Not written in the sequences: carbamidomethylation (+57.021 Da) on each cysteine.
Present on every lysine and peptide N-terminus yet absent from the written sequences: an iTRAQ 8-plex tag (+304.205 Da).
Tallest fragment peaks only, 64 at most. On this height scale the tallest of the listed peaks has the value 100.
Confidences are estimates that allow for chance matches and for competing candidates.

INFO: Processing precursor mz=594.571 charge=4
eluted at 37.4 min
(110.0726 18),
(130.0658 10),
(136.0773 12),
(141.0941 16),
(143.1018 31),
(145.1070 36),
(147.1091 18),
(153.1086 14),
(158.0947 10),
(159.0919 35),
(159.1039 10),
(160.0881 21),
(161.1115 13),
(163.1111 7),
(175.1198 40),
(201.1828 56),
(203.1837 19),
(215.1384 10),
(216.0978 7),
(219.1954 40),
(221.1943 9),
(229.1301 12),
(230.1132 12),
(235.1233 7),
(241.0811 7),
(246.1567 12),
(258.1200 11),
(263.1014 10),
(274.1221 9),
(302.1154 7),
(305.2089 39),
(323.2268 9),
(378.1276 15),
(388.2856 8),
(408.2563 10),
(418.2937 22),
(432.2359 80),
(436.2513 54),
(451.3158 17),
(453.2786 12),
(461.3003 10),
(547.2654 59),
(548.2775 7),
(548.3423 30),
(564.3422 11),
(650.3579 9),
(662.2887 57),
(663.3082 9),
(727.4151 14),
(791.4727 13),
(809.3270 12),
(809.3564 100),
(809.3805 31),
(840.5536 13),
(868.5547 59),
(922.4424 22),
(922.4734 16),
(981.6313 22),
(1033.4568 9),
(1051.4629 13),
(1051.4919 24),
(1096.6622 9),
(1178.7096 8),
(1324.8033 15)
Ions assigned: y1-NH3 = 158.0947, Imm-W = 159.0919, y1 = 175.1198, internal NT = 216.0978, y2-NH3 = 229.1301, internal TQ = 230.1132, y2 = 246.1567, internal FD = 263.1014, internal DW = 302.1154, internal FDD = 378.1276, a1 = 408.2563, y3 = 432.2359, b1 = 436.2513, y4 = 547.2654, b4++ = 548.3423, y5 = 662.2887, b7++ = 727.4151, y6 = 809.3564, a2 = 840.5536, b2 = 868.5547, y7 = 922.4424, b3 = 981.6313, y8-H2O = 1033.4568, y8 = 1051.4919, b5-H2O = 1178.7096, b6 = 1324.8033
Candidate: MKLNTQEIFDDWAR
Confidence: firm
PTMs: only the fixed ones | Chemical formula: C92[13C]14H167N27[15N]2O30S | Calculated mass: 2374.2565 Da | Explained intensity: 54% | Backbone bonds with an ion: 12 of 13 | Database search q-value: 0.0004 | Source protein: Cytoplasmic dynein 1 heavy chain 1 (Dync1h1, Q9JHU4) | Residues: 689-702 | Organism: Mus musculus | Neutral mass: 2374.255 Da | Order not fixed by the main ion series: T5-Q6

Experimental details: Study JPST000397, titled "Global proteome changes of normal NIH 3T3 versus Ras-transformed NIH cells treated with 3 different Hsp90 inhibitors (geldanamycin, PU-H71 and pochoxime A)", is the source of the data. The sample analysed here came from Mus musculus. Sample details: material: cultured fibroblast cells; time: 24 h treatment; medium: DMEM with 10% fetal bovine serum; mixed in run: normal NIH-3T3 and Ras-transformed NIH-3T3 cells treated with vehicle (DMSO), geldanamycin, PU-H71 or pochoxime A. Peptides were generated by digestion with trypsin. Instrument: TripleTOF 5600.